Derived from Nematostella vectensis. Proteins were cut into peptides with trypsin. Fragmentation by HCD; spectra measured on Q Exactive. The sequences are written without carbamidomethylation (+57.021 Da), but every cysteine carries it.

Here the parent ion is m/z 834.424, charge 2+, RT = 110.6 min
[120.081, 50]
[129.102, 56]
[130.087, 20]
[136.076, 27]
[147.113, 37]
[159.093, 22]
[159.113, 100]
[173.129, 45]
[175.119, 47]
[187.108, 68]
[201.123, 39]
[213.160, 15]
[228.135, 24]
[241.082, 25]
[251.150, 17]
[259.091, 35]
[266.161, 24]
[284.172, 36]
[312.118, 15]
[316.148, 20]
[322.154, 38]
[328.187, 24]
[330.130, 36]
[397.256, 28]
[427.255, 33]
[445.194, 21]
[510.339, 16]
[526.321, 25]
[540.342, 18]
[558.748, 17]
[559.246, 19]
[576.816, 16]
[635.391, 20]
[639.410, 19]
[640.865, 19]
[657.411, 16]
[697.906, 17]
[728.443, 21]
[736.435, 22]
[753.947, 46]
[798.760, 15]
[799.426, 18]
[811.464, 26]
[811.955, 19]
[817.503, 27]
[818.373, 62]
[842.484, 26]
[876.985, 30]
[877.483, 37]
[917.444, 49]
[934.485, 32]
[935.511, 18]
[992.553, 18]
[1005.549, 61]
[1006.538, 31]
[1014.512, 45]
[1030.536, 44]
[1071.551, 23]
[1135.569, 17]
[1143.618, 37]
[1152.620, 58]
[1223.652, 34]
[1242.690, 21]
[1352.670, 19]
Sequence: SVEEAFYNAFLLHK
Estimated probability: 0.99
Mods: none
Share of listed intensity explained: 40%
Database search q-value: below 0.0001
Assignments: {"immonium F": 120.08, "y1-H2O": 129.10, "y1-NH3": 130.09, "immonium Y": 136.08, "y1": 147.11, "a2": 159.11, "b2": 187.11, "y2-H2O": 266.16, "y2": 284.17, "internal EEA-H2O": 312.12, "b3": 316.15, "internal EEA": 330.13, "y3": 397.26, "b4": 445.19, "y4": 510.34, "y9++": 576.82, "y5": 657.41, "y6": 728.44, "y7": 842.48, "y8": 1005.55, "y9": 1152.62, "y10": 1223.65}